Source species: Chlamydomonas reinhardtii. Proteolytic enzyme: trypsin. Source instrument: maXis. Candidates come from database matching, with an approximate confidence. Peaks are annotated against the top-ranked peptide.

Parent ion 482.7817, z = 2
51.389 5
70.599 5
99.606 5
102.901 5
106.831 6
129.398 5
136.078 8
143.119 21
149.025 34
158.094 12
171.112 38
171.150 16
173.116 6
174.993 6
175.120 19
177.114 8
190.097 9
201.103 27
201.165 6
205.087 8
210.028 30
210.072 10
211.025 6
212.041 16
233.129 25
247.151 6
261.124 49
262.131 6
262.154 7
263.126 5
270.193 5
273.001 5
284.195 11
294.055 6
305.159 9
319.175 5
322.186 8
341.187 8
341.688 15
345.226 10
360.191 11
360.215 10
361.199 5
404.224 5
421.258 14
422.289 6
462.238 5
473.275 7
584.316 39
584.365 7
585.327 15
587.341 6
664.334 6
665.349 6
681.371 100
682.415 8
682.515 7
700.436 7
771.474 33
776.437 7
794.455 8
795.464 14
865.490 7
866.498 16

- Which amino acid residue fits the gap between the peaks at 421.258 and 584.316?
  For a gap of 163.058, the match is tyrosine (Y), with residue mass 163.063.

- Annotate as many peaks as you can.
  175.120 -> y1 +R, 322.186 -> y2 +F, 421.258 -> y3 +V, 584.316 -> y4 +Y, 681.371 -> y5 +P, 341.187 -> y5²⁺, 794.455 -> y6 +L, 865.490 -> y7 +A, 171.112 -> b2 +VA, 284.195 -> b3 +L, 158.094 -> y1-NH3, 305.159 -> y2-NH3, 404.224 -> y3-NH3, 664.334 -> y5-NH3, 143.119 -> a2, 360.191 -> internal PYV, 473.275 -> internal LPYV, 136.078 -> imm Y

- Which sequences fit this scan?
  #1 VALPYVFR (firm)